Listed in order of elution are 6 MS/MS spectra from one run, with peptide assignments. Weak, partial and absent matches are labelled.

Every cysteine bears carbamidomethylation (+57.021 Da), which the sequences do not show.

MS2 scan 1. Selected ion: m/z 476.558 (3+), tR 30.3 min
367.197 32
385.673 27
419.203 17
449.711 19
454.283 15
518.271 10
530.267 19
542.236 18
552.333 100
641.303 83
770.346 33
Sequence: FRDVVEQYYGK with an aluminium ion in place of three protons (+23.958 Da); the site is not settled
Match confidence: very likely
What each peak is: 367.197 [y3], 385.673 [b6^2], 449.711 [b7^2], 530.267 [y4], 542.236 [b4], 641.303 [b5], 770.346 [b6]

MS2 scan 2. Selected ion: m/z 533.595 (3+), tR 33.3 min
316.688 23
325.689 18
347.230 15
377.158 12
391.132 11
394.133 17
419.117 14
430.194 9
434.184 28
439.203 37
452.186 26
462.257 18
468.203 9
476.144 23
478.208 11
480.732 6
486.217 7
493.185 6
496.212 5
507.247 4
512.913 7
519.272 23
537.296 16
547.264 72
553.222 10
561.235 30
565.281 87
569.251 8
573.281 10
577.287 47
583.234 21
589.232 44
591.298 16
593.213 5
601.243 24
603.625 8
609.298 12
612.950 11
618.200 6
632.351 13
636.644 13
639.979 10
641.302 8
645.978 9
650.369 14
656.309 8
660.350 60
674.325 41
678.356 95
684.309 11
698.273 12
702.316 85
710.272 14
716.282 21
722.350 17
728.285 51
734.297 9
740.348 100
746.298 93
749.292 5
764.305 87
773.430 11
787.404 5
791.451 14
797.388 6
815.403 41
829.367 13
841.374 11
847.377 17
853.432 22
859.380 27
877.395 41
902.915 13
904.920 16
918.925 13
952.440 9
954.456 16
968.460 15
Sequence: EQHTLIIYDDLSK plus an aluminium ion in place of three protons (+23.958 Da), site not determined
Match confidence: very likely
Species: Arabidopsis thaliana
What each peak is: 347.230 [y3], 377.158 [b3-H2O], 430.194 [y7-H2O^2], 439.203 [y7^2], 462.257 [y4], 478.208 [b4-H2O], 496.212 [b4], 569.251 [b9^2], 583.234 [y5-H2O], 591.298 [b5-H2O], 601.243 [y5], 609.298 [b5], 746.298 [y6-H2O], 764.305 [y6], 859.380 [y7-H2O], 877.395 [y7]

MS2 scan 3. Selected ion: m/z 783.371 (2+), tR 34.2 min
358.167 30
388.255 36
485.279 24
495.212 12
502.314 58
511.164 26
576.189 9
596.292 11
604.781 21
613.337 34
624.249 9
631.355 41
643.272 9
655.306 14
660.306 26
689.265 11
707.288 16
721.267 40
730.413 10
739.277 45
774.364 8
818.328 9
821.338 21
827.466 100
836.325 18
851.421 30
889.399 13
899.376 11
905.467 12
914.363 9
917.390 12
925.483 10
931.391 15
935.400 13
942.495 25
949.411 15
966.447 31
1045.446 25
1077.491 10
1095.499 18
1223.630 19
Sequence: EVELEDPVENIGAK, carrying an aluminium ion in place of three protons (+23.958 Da) at an undetermined site
Match confidence: very likely
What each peak is: 358.167 [b3], 388.255 [y4], 485.279 [y5-NH3], 511.164 [internal-ELE[Cation:Al]D], 613.337 [y6-H2O], 624.249 [b5], 660.306 [y12-H2O^2], 721.267 [b6-H2O], 730.413 [y7], 739.277 [b6], 774.364 [precursor-H2O^2], 827.466 [y8], 836.325 [b7], 917.390 [b8-H2O], 935.400 [b8], 942.495 [y9], 1077.491 [y10-H2O], 1095.499 [y10]

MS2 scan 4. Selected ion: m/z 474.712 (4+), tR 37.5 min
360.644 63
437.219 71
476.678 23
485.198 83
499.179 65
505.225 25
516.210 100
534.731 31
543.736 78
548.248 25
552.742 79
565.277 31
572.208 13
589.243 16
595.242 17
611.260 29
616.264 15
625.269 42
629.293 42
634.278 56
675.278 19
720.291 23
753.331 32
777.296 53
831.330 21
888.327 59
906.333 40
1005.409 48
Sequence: SAENNLYVVEGMQFDR and an aluminium ion in place of three protons (+23.958 Da), position not fixed by the fragments
Match confidence: very likely
What each peak is: 437.219 [y3], 499.179 [b5-NH3], 516.210 [b5], 543.736 [y9-H2O^2], 548.248 [y4-NH3], 552.742 [y9^2], 565.277 [y4], 625.269 [y10-H2O^2], 629.293 [b6], 634.278 [y10^2], 753.331 [y6], 888.327 [y7-H2O], 906.333 [y7], 1005.409 [y8]

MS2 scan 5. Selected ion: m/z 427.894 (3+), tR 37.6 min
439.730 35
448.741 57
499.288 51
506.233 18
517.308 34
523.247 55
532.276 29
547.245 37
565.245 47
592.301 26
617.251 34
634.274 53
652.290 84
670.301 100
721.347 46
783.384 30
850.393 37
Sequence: TVQGLIEELQK with an aluminium ion in place of three protons (+23.958 Da) (unlocalised)
Match confidence: toss-up
What each peak is: 439.730 [y7-H2O^2], 448.741 [y7^2], 499.288 [b5], 532.276 [y9-H2O^2], 652.290 [y5-H2O], 670.301 [y5], 783.384 [y6]

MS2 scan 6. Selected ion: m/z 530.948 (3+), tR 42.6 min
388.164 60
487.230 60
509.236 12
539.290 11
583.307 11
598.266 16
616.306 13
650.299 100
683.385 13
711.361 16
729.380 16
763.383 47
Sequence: ISALSEAGVIYVMTH
Match confidence: very likely
Monoisotopic mass: 1589.8123 Da | Order not shown by the fragments: I1-G8, M13-H15
What each peak is: 388.164 [y3], 487.230 [y4], 583.307 [b6-H2O], 650.299 [y5], 729.380 [b8], 763.383 [y6]

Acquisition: Source organism: Arabidopsis thaliana. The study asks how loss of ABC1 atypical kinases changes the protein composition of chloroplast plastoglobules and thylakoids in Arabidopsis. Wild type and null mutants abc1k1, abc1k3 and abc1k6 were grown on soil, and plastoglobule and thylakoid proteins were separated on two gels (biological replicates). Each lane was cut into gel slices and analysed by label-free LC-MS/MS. Sample details: strain: Col-0; time: 2.5 weeks growth; medium: soil, 16 hour photoperiod. The peptides come from proteins digested with trypsin. MS/MS acquired on Q Exactive.